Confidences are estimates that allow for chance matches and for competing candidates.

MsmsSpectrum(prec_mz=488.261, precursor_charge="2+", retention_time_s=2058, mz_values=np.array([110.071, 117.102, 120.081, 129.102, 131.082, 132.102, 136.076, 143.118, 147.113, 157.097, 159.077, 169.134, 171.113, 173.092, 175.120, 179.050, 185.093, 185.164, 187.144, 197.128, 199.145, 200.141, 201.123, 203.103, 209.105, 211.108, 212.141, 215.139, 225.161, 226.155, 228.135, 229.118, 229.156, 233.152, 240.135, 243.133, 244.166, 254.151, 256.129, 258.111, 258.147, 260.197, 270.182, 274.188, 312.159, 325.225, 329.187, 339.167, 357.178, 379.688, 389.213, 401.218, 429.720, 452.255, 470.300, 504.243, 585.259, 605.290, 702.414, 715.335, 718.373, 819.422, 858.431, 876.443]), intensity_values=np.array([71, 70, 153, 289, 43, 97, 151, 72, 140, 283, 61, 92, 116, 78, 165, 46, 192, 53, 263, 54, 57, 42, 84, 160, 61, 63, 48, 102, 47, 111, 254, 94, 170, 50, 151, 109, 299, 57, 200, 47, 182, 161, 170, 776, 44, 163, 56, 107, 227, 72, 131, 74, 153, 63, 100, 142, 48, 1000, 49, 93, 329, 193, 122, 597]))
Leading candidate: VGTITDDVR [very strong]
Mods: none
Monoisotopic mass: 974.5033 Da
Bonds covered: 8 of 8
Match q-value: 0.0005
From protein: Ribosomal protein L18 (rpl18, Q6DGL0)
Organism: Danio rerio
Interpreted peaks: 129.102: a2; 131.082: internal-GT-CO; 157.097: b2; 159.077: internal-GT; 175.120: y1; 187.144: internal-TI-CO; 197.128: internal-TI-H2O; 215.139: internal-TI; 240.135: b3-H2O; 258.147: b3; 274.188: y2; 389.213: y3; 429.720: y8-H2O++; 504.243: y4; 605.290: y5; 718.373: y6; 819.422: y7; 858.431: y8-H2O; 876.443: y8

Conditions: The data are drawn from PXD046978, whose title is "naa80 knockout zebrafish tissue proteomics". Sample origin: Danio rerio. Conditions of this sample: material: gut; genotype: wild type. enzyme=trypsin. Which instrument and fragmentation? Orbitrap Exploris 480 and HCD.